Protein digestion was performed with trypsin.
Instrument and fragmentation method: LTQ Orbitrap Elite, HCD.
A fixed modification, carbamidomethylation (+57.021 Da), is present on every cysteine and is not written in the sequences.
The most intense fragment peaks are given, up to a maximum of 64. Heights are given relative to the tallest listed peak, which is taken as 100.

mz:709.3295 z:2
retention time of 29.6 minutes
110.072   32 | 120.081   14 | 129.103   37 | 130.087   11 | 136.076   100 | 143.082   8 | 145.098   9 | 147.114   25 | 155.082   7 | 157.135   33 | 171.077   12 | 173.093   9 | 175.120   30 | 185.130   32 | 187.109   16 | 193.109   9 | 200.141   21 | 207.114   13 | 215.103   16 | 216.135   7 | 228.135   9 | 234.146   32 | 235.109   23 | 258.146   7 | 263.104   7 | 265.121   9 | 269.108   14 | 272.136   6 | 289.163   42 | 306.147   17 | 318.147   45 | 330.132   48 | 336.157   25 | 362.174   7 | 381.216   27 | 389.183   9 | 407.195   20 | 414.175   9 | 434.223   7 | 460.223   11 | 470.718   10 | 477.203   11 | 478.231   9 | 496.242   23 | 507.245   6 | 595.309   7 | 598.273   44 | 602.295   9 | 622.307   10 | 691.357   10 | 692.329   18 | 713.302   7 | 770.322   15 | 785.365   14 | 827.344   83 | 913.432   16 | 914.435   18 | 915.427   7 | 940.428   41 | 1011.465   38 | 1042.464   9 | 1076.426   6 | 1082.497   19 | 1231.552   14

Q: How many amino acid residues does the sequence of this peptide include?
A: 14 amino acid residues.

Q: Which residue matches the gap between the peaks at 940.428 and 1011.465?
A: It works out to 71.037, which fits alanine (A) (residue mass 71.037).

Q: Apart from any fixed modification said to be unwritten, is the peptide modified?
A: Yes. Modification entry: deamidation on N12.

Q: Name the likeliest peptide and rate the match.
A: ATYAALGGDGHN[Deamidated]NR
Assignment confidence: 98%
Lower-ranked matches: none

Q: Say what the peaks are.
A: [(110.07, "imm. H"), (136.08, "imm. Y"), (143.08, "int(AA)"), (145.10, "a2"), (155.08, "b2-H2O"), (157.14, "int(AL-CO)"), (173.09, "b2"), (175.12, "y1"), (185.13, "int(AL)"), (207.11, "int(YA-CO)"), (228.14, "int(LGG)"), (235.11, "int(YA)"), (265.12, "int(TY)"), (272.14, "y2-NH3"), (289.16, "y2"), (306.15, "int(YAA)"), (318.15, "b3-H2O"), (336.16, "b3"), (389.18, "b4-H2O"), (407.20, "b4"), (414.18, "y8++"), (460.22, "b5-H2O"), (470.72, "y9++"), (478.23, "b5"), (598.27, "y5"), (713.30, "y6"), (770.32, "y7"), (827.34, "y8"), (940.43, "y9"), (1011.47, "y10"), (1082.50, "y11")]

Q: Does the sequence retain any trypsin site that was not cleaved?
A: None present.